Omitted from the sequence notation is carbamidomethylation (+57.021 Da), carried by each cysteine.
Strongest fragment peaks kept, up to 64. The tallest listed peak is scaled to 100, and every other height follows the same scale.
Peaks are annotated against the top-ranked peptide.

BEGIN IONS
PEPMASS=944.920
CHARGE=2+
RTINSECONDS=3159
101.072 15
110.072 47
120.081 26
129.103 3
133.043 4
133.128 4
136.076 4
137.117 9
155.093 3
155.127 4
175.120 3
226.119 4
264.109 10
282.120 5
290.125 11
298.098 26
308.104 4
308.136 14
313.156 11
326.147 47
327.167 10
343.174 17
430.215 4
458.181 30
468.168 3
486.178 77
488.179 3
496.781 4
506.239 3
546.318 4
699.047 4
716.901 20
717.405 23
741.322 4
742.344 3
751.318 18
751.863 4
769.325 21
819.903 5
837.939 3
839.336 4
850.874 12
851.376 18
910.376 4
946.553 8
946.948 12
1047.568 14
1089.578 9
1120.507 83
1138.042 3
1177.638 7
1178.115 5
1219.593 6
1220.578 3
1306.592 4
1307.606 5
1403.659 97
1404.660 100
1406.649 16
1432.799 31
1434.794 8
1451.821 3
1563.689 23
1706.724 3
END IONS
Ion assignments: y(1) = 175.120, y(6) = 839.336, y(7) = 910.376, y(9) = 1120.507, y(10) = 1219.593, y(11) = 1306.592, y(12) = 1403.659, y(13) = 1563.689, y(14) 2+ = 850.874, b(3) = 326.147, b(4) = 486.178, b(7) = 769.325, b(3)-H2O = 308.136, b(4)-H2O = 468.168, b(7)-H2O = 751.318, a(4) = 458.181, internal HC = 298.098, H immonium = 110.072, C(cam) immonium = 133.043, y(14) 2+ M+1 = 851.376, y(11) M+1 = 1307.606, y(12) M+1 = 1404.660
Match: STHCPSVPLACAWSCR (confidence 99%)
Bonds covered: 9 of 15
Protein match: Mediator of RNA polymerase II transcription subunit 16 (MED16, Q9Y2X0)
Species: Homo sapiens

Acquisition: Origin (species): Homo sapiens. Sample conditions: extract: whole proteome; method: triplex SILAC (light/medium/heavy), basic reversed-phase fractionation, Q Exactive; silac mix: light DMSO, medium lenalidomide 1 uM, heavy lenalidomide 10 uM; fraction: 12. For digestion, trypsin was used. The method of fragmentation was HCD.